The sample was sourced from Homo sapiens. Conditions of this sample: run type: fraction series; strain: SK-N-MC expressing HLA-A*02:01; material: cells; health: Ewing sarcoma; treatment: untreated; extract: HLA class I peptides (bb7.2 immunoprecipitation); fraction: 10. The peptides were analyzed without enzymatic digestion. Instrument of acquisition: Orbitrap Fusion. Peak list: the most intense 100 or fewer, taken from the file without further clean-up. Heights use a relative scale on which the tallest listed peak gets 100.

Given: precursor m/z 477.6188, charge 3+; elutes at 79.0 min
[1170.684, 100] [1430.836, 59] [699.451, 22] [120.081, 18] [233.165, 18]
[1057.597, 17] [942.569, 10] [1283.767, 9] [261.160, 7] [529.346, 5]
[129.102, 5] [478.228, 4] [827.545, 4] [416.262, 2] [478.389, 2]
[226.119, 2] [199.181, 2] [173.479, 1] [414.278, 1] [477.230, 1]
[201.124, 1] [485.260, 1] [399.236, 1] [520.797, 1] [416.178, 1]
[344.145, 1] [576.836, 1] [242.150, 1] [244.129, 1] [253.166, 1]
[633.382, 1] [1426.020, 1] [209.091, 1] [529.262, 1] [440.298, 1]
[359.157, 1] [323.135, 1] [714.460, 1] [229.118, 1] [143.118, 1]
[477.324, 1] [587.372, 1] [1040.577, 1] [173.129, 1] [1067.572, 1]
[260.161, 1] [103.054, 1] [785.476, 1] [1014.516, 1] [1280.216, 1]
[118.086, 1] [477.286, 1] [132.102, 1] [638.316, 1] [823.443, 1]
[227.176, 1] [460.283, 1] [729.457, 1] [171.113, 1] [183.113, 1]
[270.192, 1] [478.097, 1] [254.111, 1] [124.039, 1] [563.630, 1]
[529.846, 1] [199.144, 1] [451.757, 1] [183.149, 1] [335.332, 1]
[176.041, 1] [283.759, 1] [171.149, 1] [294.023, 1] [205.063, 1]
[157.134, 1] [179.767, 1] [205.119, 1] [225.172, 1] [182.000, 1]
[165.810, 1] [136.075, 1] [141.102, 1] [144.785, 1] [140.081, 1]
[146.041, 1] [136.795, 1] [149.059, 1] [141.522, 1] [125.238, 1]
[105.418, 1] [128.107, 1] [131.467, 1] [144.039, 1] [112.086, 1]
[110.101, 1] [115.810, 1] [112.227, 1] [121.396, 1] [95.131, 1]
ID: FIIDDKGILRQI
Posterior probability: 99%
Mods: none
Calculated mass: 1429.8293 Da
Cleavages seen: 10 of 11
Measured neutral mass: 1429.835 Da
Order taken from the database: G7-I8
Identified fragments: immonium R-NH3 112.086, immonium F 120.081, y1 132.102, int(GI-CO) 143.118, int(GI) 171.113, int(II-CO) 199.181, int(ID-CO) 201.124, int(II) 227.176, int(ID) 229.118, a2 233.165, y2-H2O 242.150, int(DK) 244.129, y2 260.161, b2 261.160, int(LR) 270.192, int(IDD) 344.145, int(DDK) 359.157, y3-NH3 399.236, y7++ 414.278, int(DDKG) 416.178, y3 416.262, int(GILR) 440.298, b8++ 451.757, y4 529.346, y10-H2O++ 576.836, y11-H2O++ 633.382, y6 699.451, y7 827.545, y8 942.569, y9-NH3 1040.577, y9 1057.597, y10 1170.684, y11 1283.767, parent 1430.836